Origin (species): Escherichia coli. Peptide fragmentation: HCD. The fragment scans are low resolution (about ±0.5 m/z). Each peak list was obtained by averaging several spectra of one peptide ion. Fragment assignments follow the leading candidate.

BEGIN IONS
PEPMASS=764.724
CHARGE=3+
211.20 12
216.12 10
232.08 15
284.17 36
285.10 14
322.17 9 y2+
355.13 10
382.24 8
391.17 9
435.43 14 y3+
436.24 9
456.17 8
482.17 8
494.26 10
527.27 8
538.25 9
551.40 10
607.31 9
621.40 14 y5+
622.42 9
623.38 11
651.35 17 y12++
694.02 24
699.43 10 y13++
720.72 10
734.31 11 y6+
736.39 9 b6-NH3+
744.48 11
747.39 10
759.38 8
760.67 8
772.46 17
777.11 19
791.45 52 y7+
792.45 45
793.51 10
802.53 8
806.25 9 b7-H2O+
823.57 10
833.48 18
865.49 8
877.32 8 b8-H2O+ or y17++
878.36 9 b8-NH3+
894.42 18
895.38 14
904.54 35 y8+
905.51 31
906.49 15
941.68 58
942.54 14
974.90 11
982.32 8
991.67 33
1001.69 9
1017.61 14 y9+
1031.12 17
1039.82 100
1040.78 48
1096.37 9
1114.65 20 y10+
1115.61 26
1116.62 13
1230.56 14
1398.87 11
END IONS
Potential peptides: {"M(ox)FEN(deam)ITAAPADPILGLADLFR": "99%"}
Modified residues: oxidation on M1 and deamidation on N4
Molecular formula: C104H162N24O32S
Calculated monoisotopic mass: 2291.1508 Da
Cleavages seen: 10 of 20
Protein match: Aspartate aminotransferase (aspC, P00509)
Protein's organism: Escherichia coli